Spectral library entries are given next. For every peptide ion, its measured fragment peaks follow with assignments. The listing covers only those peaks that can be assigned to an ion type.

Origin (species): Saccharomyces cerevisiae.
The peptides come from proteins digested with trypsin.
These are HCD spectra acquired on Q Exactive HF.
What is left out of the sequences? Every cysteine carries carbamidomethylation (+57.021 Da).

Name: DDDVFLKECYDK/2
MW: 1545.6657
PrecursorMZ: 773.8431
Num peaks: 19
120.081 42 imm(F)
129.103 40 y1-H2O
130.087 17 y1-NH3
133.043 7 imm(C(cam))
136.076 9 imm(Y)
147.113 29 y1
203.065 7 a2
231.062 27 b2
258.145 8 int(KE)
262.140 11 y2
346.088 100 b3
417.161 9 a4
445.154 19 b4
585.232 19 y4
696.265 10 y5-H2O
714.276 22 y5
842.371 29 y6
955.454 26 y7
1102.518 25 y8
ID confidence: 99%

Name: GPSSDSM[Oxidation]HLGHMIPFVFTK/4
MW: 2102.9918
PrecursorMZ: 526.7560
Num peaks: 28
147.076 11 int(SS-CO)
147.113 26 y1
155.081 33 b2
157.061 6 int(SS-H2O)
167.093 7 int(GH-CO)
175.071 8 int(SS)
195.088 8 int(GH)
217.134 47 int(PF-CO)
219.150 9 int(FV-CO)
224.103 7 b3-H2O
230.149 11 y2-H2O
242.112 9 b3
245.128 67 int(PF)
247.144 10 int(FV)
248.160 36 y2
344.196 56 int(PFV)
369.712 35 y6^2
377.218 6 y3-H2O
395.228 48 y3
491.265 14 int(PFVF)
494.296 32 y4
552.727 12 b11-H2O^2
561.734 25 b11^2
641.368 28 y5
720.407 6 y6-H2O
738.418 100 y6
851.504 7 y7
985.398 8 b10
ID confidence: 95%

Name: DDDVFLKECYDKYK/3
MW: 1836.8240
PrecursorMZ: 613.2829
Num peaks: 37
129.102 100 y1-H2O
130.086 16 y1-NH3
136.076 22 imm(Y)
147.113 23 y1
187.107 27 int(DV-CO)
203.066 45 a2
215.102 14 int(DV)
219.149 9 int(VF-CO)
231.061 67 b2
233.164 22 int(FL-CO)
242.185 11 int(LK)
247.143 12 int(VF)
258.144 5 int(KE)
261.158 6 int(FL)
292.165 5 y2-H2O
310.175 26 y2
328.078 8 b3-H2O
346.087 69 b3
362.170 10 int(DVF)
417.162 6 a4
438.271 17 y3
439.128 5 int(CYD)
445.156 5 b4
518.297 6 int(FLKE)
553.296 6 y4
558.759 5 y8-NH3^2
567.271 19 y8^2
623.810 12 y9^2
688.335 5 y10-H2O^2
716.362 9 y5
746.878 5 y11^2
876.390 14 y6
987.416 12 y7-H2O
1005.433 32 y7
1133.528 20 y8
1246.603 6 y9
1247.599 8 y9+i
ID confidence: 99%